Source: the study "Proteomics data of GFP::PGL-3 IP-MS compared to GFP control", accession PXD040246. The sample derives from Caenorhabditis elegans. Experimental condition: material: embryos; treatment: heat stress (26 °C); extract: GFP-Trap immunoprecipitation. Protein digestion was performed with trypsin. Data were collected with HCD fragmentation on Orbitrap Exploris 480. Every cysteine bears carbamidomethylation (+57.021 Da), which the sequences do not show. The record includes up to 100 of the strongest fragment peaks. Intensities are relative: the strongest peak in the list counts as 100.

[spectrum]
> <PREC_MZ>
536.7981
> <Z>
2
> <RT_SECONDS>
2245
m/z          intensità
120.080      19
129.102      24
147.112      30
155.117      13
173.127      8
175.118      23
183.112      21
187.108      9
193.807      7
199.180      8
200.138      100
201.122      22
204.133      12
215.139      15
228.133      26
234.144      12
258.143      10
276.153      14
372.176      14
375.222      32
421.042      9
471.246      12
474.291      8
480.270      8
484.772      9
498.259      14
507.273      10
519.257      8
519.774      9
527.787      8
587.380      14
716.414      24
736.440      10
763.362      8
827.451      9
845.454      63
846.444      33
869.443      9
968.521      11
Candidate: NLEELVVEK
Estimated confidence: confident, 99%
Modified residues: none
Elemental formula: C47H81N11O17
Monoisotopic mass: 1071.5812 Da
Precursor mass error: +0.4 ppm
Intensity explained: 56%
Bond coverage: 7 of 8
From protein: TPR_REGION domain-containing protein (ttc-17, Q22554)
Species: Caenorhabditis elegans
Order not shown by the fragments: N1-L2
Identified fragments:
147.112,y1
276.153,y2
375.222,y3
474.291,y4
587.380,y5
716.414,y6
845.454,y7
228.133,b2
129.102,y1-H2O
258.143,y2-H2O
827.451,y7-H2O
200.138,a2
527.787,precursor-H2O 2+
372.176,int. LEE
471.246,int. EELV